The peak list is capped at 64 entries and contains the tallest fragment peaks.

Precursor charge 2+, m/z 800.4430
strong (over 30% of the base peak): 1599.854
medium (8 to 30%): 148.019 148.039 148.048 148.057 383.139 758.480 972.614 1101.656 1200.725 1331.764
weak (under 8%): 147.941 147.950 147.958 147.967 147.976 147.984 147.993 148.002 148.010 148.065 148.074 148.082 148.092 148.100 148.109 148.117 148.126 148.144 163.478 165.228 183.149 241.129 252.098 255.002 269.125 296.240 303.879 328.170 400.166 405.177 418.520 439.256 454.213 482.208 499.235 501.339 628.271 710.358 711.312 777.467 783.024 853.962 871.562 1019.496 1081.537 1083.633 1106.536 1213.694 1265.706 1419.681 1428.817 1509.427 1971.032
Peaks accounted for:
* 501.339 = y4+
* 758.480 = y7+ +GTV
* 871.562 = y8+ +L
* 972.614 = y9+ +T
* 1101.656 = y10+ +E
* 1200.725 = y11+ +V
* 1331.764 = y12+ +M
* 1428.817 = y13+ +P
* 269.125 = b2+ +[+57.0215]-NP
* 400.166 = b3+ +M
* 499.235 = b4+ +V
* 628.271 = b5+ +E
* 252.098 = b2-NH3+
* 383.139 = b3-NH3+
* 482.208 = b4-NH3+
* 711.312 = b6-H2O+
* 1081.537 = b10-H2O+
* 241.129 = a2+
* 328.170 = internal PMV
Best candidate: [+57.0215]-NPMVETLGTVLQLK [likely]

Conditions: The sample material stems from Homo sapiens. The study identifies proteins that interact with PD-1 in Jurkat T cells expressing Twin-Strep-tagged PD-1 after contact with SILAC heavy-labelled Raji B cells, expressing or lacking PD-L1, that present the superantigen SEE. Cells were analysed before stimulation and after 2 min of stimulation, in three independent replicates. Enzyme: trypsin. Source instrument: Orbitrap Fusion Lumos. Charge deconvolution was applied to those fragments whose charge was readable.